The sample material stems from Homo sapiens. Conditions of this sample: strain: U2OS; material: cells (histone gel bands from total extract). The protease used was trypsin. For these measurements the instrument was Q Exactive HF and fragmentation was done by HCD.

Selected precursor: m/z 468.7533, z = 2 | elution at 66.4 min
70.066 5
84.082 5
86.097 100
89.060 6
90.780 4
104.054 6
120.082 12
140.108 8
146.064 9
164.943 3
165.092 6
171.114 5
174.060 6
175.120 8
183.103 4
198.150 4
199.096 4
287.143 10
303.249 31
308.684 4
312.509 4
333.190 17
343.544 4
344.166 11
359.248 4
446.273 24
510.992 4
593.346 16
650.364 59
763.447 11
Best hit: (ac)-MLGFLSAR, almost certain
Elemental formula: C42H69N11O11S | Monoisotopic mass: 935.4899 Da | Precursor error: +2.3 ppm | Share of listed intensity explained: 75% | Bonds covered: 6 of 7 | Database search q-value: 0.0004 | From protein: DNA excision repair protein ERCC-8 (ERCC8, Q13216) | Residues: 1-8 | Taxon: Homo sapiens | Precursor neutral mass: 935.492 Da | Order not shown by the fragments: S6-A7
Labelled peaks:
  86.097 L/I immonium
  650.364 y6
  446.273 y4
  333.190 y3
  593.346 y5
  120.082 F immonium
  763.447 y7
  344.166 b3
  287.143 b2
  146.064 a1
  175.120 y1
  104.054 M immonium
  174.060 b1
  171.114 int LG